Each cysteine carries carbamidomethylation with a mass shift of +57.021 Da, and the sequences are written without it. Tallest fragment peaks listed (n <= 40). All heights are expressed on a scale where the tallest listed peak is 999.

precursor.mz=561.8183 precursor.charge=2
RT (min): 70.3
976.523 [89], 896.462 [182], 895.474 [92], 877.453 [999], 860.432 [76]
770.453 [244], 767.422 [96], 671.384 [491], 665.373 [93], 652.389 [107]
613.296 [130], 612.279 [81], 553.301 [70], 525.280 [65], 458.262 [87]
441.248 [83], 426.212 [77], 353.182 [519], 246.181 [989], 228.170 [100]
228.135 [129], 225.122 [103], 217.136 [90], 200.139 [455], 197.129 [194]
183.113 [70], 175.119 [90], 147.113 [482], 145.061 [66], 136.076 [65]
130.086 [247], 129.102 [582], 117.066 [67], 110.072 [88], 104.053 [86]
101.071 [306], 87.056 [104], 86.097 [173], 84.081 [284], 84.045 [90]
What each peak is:
147.113  y1 +K
246.181  y2 +V
458.262  y4 +PD
671.384  y6 +GR
770.453  y7 +V
225.122  b2 +(pyro)-QI
353.182  b3 +Q
665.373  b6 +VGR
877.453  b8 +PD
976.523  b9 +V
129.102  y1-H2O
130.086  y1-NH3
228.170  y2-H2O
441.248  y8-NH3++
860.432  b8-NH3
84.045  a1
197.129  a2
553.301  prec-NH3++
200.139  internal QV-CO
228.135  internal QV
426.212  internal GRPD
84.081  immonium K-NH3
86.097  immonium L/I
101.071  immonium Q
Ranking:
* (pyro)-QIQVGRPDVK, probability 99%
PTMs: cyclisation to pyroglutamate on the N-terminus
Elemental formula: C49H83N15O15
Precursor mass error: +2.4 ppm
Explained intensity: 82%
Bond coverage: 6 of 9
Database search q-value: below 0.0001
Measured neutral mass: 1121.622 Da
Order taken from the database: Q1-I2, G5-R6, P7-D8

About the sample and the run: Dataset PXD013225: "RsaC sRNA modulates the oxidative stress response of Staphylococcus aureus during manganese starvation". This sample is of Staphylococcus aureus origin. Protein digestion was performed with trypsin.